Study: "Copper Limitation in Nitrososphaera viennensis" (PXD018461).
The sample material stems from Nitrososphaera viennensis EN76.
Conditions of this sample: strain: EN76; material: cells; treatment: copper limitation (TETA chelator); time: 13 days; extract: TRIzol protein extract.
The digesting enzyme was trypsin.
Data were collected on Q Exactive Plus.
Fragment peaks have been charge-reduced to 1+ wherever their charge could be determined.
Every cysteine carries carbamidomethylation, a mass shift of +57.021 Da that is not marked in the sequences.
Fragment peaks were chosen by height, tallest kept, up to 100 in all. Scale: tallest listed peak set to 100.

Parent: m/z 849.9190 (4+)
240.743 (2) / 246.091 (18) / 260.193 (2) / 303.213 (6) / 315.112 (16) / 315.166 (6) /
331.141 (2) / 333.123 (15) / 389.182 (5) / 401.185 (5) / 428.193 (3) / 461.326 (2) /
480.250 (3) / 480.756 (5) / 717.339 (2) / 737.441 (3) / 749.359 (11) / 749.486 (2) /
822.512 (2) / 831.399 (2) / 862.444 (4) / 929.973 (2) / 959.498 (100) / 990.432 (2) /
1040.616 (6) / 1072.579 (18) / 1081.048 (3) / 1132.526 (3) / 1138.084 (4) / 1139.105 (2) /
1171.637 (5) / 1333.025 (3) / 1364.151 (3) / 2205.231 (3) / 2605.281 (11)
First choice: MNSLFAEGCLLCDGRPYQIVLPLAEMDRK
P(correct): 0.90
Modifications: only the fixed ones
Elemental formula: C147H238N40O44S4
Calculated monoisotopic mass: 3395.6498 Da
Intensity explained: 76%
Bonds covered: 9 of 28
Neutral mass: 3395.647 Da
Residues the ladder does not order: M1-N2, L4-L11, C12-I19, A24-D27, R28-K29
Fragment ions: [(246.091, "b2"), (303.213, "y2"), (315.112, "b3-H2O"), (315.166, "int. NSL"), (331.141, "int. GCL"), (333.123, "b3"), (389.182, "int. PYQ"), (428.193, "b4-H2O"), (480.250, "y8²⁺"), (749.359, "y6"), (862.444, "y7"), (959.498, "y8"), (1072.579, "y9"), (1081.048, "y18²⁺"), (1171.637, "y10")]